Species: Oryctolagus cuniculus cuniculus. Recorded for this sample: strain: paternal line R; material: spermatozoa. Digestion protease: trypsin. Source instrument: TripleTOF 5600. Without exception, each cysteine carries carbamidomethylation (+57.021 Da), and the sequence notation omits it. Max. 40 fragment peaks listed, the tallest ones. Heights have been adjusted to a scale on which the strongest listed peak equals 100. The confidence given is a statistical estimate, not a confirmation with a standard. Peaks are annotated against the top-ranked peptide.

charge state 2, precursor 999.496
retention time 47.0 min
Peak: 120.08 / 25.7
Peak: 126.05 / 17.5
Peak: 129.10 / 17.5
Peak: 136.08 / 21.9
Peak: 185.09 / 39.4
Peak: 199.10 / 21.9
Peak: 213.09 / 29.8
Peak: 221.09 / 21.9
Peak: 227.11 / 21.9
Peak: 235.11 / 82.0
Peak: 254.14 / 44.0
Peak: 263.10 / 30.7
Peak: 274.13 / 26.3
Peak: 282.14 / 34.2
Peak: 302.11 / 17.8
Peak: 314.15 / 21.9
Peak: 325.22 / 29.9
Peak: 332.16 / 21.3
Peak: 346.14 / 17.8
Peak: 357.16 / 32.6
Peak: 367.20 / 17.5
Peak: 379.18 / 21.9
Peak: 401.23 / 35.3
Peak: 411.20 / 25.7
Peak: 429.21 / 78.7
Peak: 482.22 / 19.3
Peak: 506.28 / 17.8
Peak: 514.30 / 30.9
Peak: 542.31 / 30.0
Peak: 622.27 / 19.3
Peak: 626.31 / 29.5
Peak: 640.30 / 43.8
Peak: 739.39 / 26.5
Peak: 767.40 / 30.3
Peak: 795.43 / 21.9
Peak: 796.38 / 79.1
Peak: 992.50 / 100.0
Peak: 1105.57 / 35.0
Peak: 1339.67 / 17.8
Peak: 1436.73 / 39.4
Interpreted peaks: y3 at 367.20, y4 at 482.22, y6 at 640.30, y8 at 796.38, y10 at 992.50, y11 at 1105.57, y13 at 1339.67, y14 at 1436.73, y15^2 at 767.40, b2 at 263.10, y1-18 at 129.10, y6-18 at 622.27, b3-18 at 346.14, a2 at 235.11, internal-GY at 221.09, internal-PPS at 282.14, internal-PPSF at 429.21, imm(F) at 120.08, imm(Y) at 136.08
Hits:
- DFTTPPSFLPVGVSADGYK [0.99]
Mods: none; Chemical formula: C93H136N20O29; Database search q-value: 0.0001; Source protein: Polycystin family receptor for egg jelly (PKDREJ, G1SX22); Location: 529-547; Protein's organism: Oryctolagus cuniculus; Measured neutral mass: 1996.977 Da; Order not shown by the fragments: D1-F2, S7-F8, P10-V11, G12-V13, S14-A15, G17-K19